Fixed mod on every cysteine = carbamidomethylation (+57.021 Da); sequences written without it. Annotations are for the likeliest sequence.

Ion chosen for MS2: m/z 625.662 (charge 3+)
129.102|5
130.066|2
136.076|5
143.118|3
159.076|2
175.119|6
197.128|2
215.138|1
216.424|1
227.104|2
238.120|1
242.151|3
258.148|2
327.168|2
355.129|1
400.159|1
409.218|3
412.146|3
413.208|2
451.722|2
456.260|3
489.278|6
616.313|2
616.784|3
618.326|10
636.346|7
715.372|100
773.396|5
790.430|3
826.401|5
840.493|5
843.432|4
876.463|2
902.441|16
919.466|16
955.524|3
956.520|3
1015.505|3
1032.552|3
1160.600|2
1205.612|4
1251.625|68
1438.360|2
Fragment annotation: {"175.119": "y1", "489.278": "y4", "618.326": "y5", "715.372": "y6", "843.432": "y7", "956.520": "y8", "456.260": "b4", "790.430": "b6", "919.466": "b7", "1032.552": "b8", "1160.600": "b9", "826.401": "y7-NH3", "413.208": "y7-H2O^2+", "773.396": "b6-NH3", "902.441": "b7-NH3", "451.722": "b7-NH3^2+", "1015.505": "b8-NH3", "227.104": "int PE", "242.151": "int LQ", "136.076": "Imm-Y"}
Hits: {"LRADYK[+43.0058]ELQPEVQSR": "strong, 90%"}
PTMs: carbamylation on K6; Calculated monoisotopic mass: 1873.9646 Da; Explained intensity: 61%; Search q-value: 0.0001; Protein: Enoyl-[acyl-carrier-protein] reductase [NADH] (fabV, Q9HZP8); Protein positions: 329-343

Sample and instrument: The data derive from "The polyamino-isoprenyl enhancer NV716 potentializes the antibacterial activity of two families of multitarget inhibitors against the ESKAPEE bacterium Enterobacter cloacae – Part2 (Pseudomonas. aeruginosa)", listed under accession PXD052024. The sample analysed here came from Pseudomonas aeruginosa BWHPSA046. Sample conditions: strain: PAO1; material: total cell lysate; extract: streptavidin enrichment of desthiobiotin-clicked proteins. The protease used was trypsin. Run on Q Exactive Plus. Multiply charged fragments may be listed at their singly charged m/z, since the data were charge-deconvoluted.